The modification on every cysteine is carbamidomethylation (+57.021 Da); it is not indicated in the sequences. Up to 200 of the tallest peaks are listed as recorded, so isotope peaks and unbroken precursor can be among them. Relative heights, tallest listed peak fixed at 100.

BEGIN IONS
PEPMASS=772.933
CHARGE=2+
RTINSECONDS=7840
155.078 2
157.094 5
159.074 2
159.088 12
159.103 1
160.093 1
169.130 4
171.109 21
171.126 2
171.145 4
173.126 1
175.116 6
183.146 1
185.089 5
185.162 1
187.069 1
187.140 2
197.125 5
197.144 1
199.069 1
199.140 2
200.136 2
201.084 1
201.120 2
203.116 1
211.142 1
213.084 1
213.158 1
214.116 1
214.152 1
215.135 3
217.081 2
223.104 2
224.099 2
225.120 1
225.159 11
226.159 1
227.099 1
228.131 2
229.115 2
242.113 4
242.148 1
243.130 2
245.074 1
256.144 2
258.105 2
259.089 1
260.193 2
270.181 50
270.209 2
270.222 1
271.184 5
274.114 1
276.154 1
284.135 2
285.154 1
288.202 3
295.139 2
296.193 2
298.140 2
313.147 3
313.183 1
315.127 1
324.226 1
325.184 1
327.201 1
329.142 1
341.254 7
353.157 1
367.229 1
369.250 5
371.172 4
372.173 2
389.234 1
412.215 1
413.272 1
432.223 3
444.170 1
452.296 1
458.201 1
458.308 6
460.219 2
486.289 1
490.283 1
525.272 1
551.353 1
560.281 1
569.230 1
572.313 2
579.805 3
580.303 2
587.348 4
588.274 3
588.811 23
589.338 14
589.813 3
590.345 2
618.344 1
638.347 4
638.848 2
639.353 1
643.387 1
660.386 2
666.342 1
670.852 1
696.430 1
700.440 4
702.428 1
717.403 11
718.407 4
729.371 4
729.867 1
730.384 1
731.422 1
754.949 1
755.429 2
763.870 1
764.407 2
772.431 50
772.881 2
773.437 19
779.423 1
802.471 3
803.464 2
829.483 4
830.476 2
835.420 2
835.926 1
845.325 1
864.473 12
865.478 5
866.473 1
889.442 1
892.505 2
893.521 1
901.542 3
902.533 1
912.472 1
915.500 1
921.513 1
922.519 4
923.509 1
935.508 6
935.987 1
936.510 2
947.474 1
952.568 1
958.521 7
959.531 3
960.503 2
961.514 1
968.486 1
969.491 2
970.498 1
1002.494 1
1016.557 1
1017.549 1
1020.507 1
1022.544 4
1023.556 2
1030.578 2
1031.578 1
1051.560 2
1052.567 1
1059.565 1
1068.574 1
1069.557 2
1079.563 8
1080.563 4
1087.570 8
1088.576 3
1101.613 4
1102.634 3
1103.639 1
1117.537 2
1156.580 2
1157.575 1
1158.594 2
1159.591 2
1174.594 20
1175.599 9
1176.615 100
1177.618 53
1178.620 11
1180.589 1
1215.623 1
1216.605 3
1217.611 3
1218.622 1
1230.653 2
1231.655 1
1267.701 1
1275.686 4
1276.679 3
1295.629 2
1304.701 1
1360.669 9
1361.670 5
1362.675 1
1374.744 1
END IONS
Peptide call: VAVVPGSAFGAPGFLR
Chance of being right: 0.99
Modified residues: none; Share of listed intensity explained: 44%; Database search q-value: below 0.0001; Protein: Probable aspartate/prephenate aminotransferase (aspC, O67781); Protein's organism: Aquifex aeolicus; Residues the ladder does not order: V1-A2, A11-F14, L15-R16
Peaks accounted for: 242.11 = int. PGS, 270.18 = b(3), 271.18 = b(3) M+1, 288.20 = y(2), 341.25 = a(4), 369.25 = b(4), 460.22 = int. PGSAF, 572.31 = y(5)-NH3, 579.81 = y(12)-H2O(2+), 580.30 = y(12)-H2O(2+) M+1, 588.81 = y(12)(2+), 638.35 = y(13)(2+), 638.85 = y(13)(2+) M+1, 639.35 = y(13)(2+) M+2, 660.39 = y(6), 717.40 = y(7), 718.41 = y(7) M+1, 864.47 = y(8), 865.48 = y(8) M+1, 935.51 = y(9), 936.51 = y(9) M+1, 1022.54 = y(10), 1023.56 = y(10) M+1, 1079.56 = y(11), 1080.56 = y(11) M+1, 1158.59 = y(12)-H2O, 1159.59 = y(12)-NH3, 1176.62 = y(12), 1177.62 = y(12) M+1, 1178.62 = y(12) M+2, 1275.69 = y(13), 1276.68 = y(13) M+1, 1374.74 = y(14)

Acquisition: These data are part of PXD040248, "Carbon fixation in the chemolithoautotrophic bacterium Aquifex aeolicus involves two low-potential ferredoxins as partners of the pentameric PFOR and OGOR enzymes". Material from Aquifex aeolicus was analysed. Conditions of this sample: strain: VF5; material: cells; medium: SME mineral medium with thiosulfate under H2/CO2; time: late exponential phase; extract: total protein extract (5% SDS), S-Trap digestion. The enzyme used for digestion was trypsin. For these measurements the instrument was Q Exactive and fragmentation was done by HCD.